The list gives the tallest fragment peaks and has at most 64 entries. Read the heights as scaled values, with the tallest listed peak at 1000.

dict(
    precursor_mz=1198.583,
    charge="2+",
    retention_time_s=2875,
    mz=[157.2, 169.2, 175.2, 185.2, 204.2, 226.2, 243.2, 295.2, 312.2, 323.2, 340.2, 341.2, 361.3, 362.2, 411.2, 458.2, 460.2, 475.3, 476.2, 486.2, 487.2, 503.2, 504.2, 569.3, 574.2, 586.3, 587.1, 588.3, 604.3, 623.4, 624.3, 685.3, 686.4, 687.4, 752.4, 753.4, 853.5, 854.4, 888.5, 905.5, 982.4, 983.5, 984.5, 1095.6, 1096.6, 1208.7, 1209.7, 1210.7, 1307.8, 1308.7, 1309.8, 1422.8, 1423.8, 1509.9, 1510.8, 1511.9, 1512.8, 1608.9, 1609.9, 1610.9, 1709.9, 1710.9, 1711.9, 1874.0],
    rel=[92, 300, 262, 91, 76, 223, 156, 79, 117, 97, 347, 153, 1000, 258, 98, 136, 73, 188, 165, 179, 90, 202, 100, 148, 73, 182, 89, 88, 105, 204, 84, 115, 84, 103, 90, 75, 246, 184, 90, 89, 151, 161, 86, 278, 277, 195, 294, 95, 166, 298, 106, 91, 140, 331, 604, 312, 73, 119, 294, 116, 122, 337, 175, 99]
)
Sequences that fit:
1) IAPAGNYTVSDVILETEFDGER [0.99]
Modifications: none
Chemical formula: C105H162N26O38
Monoisotopic mass: 2395.1543 Da
Share of listed intensity explained: 35%
Bond coverage: 14 of 21
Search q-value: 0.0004
Protein match: H(+)-transporting two-sector ATPase (551093, A0A7M7II03)
Residues: 178-199
Cleavage: one end was not made by the enzyme
Residues the ladder does not order: I1-A2, P3-Y7, F18-D19, G20-E21
Explained peaks: {"175.2": "y1", "361.3": "y3", "623.4": "y5", "752.4": "y6", "853.5": "y7", "982.4": "y8", "1095.6": "y9", "1208.7": "y10", "1307.8": "y11", "1422.8": "y12", "1509.9": "y13", "1608.9": "y14", "1709.9": "y15", "185.2": "b2", "687.4": "b7", "458.2": "y4-H2O", "157.2": "y1-H2O or a2", "362.2": "y3 iso1", "624.3": "y5 iso1"}

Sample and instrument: Sample from Apis mellifera. Sample conditions: material: hemocytes; extract: cell-surface tryptic shaving peptides. Proteins were subjected to digestion with trypsin. Fragment spectra were generated by HCD and measured on Orbitrap Exploris 240. Low-resolution MS/MS; allow 0.5 m/z on fragment masses.